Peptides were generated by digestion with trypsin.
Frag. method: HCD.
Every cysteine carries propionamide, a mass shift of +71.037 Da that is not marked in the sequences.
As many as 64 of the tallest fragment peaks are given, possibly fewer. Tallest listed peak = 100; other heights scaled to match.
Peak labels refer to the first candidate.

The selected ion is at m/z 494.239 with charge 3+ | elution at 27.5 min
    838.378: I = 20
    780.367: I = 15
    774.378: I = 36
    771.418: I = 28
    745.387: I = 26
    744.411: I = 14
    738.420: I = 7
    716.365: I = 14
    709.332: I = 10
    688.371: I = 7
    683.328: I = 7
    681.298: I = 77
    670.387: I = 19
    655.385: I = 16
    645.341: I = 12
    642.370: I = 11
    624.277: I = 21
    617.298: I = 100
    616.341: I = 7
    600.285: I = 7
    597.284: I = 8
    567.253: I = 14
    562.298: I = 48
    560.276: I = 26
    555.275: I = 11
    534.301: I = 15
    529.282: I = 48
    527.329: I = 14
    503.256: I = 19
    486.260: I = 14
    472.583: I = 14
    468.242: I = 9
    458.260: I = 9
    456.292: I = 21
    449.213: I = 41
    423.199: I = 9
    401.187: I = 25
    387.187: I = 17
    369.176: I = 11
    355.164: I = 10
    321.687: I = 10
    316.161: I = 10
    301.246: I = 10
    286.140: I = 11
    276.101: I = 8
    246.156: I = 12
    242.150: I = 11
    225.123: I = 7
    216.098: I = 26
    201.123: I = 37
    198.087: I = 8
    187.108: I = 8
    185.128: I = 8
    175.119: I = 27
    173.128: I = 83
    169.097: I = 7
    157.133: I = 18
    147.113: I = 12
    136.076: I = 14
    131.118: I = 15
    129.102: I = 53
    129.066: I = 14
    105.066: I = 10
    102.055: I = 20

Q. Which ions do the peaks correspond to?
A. 175.119 (y1 +R), 423.199 (y3 +TM[+15.9949]), 567.253 (y5 +GS), 624.277 (y6 +G), 681.298 (y7 +G), 780.367 (y8 +V), 201.123 (b2 +TV), 387.187 (b4 +AD), 486.260 (b5 +V), 503.256 (y5-CH4SO), 560.276 (y6-CH4SO), 617.298 (y7-CH4SO), 716.365 (y8-CH4SO), 369.176 (b4-H2O), 468.242 (b5-H2O), 555.275 (b6-H2O), 683.328 (b7-H2O), 173.128 (a2), 458.260 (a5), 286.140 (internal VAD)

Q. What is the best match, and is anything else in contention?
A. TVADVSQVGGGSTM[+15.9949]R (near certain)

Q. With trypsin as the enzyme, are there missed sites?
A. None were missed.